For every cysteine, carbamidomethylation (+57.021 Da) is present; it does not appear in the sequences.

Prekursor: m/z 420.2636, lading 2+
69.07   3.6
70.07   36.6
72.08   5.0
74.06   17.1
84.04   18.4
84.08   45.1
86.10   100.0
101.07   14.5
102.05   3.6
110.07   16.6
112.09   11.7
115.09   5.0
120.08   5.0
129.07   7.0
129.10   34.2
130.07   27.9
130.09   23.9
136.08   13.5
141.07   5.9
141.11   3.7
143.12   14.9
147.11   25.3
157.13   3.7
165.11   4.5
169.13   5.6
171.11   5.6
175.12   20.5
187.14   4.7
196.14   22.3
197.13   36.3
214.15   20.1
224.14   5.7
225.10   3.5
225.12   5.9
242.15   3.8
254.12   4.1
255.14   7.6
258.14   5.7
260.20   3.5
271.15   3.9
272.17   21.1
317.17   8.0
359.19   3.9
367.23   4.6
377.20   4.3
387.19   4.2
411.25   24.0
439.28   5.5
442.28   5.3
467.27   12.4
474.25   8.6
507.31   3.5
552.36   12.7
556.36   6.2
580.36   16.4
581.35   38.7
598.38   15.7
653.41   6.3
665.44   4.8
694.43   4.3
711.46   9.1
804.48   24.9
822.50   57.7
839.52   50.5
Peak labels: immonium L/I 86.10, precursor 839.52, y5-NH3 581.35, immonium P 70.07, precursor-H2O^2 411.25, y2 272.17, y1 175.12, a2 214.15, immonium Q-NH3 84.04, y5 598.38, a1 101.07, immonium R-NH3 112.09, y6 711.46, y2-NH3 255.14, b2-NH3 225.12, b2-H2O 224.14, y6-NH3 694.43, b2 242.15
Sequences that fit:
1. QLGIRPR (prob. 0.95)
Modified residues: none
Monoisotopic mass: 838.5137 Da
Error: -1.3 ppm
Explained intensity: 43%
Backbone bonds with an ion: 4 of 6
From protein: Putative heat shock protein (G4V8X9)
Species: Schistosoma mansoni
Observed mass: 838.513 Da

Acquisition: The sample was taken from Schistosoma mansoni. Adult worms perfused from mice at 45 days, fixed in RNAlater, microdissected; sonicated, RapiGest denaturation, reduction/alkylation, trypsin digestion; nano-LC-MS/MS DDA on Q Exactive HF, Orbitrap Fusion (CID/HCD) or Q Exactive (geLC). Sample details: material: male head; time: adult, 45 days after mouse infection; sex: male. Proteolysis: trypsin.